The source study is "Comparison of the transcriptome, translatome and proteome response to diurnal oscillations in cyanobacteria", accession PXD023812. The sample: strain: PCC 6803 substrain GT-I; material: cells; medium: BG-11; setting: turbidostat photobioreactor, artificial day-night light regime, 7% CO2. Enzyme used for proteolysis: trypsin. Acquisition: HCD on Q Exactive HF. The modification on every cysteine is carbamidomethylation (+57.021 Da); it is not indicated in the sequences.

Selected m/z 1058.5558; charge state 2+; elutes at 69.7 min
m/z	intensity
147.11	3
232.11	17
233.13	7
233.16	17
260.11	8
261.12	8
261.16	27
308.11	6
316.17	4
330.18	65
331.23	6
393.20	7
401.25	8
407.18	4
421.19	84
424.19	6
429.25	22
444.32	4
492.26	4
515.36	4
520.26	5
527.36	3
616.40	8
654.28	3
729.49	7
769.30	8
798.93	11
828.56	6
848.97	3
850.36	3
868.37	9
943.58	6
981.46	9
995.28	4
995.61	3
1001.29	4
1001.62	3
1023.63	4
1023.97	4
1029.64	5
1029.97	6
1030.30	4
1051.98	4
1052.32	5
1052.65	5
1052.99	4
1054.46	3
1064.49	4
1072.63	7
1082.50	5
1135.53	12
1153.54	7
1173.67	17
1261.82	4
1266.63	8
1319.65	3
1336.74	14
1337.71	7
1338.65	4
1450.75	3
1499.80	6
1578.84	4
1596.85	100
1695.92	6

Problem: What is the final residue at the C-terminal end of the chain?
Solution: Lysine, symbol K.

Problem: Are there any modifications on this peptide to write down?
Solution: No.

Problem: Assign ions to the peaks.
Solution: 147.11 [y1], 331.23 [y3], 444.32 [y4], 515.36 [y5], 616.40 [y6], 729.49 [y7], 828.56 [y8], 943.58 [y9], 1072.63 [y10], 1173.67 [y11], 1336.74 [y12], 1499.80 [y13], 1596.85 [y14], 798.93 [y14++], 1695.92 [y15], 261.16 [b2], 421.19 [b3], 520.26 [b4], 1578.84 [y14-H2O], 233.16 [a2], 393.20 [a3], 492.26 [a4], 232.11 [internal-CV-CO], 233.13 [internal-PY-CO], 260.11 [internal-CV], 261.12 [internal-PY], 308.11 [internal-FC], 407.18 [internal-FCV], 424.19 [internal-PYY], 654.28 [internal-PYYTE], 769.30 [internal-PYYTED]

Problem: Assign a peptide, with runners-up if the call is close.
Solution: IFCVPYYTEDVLTAIAIK
Probability correct: 99%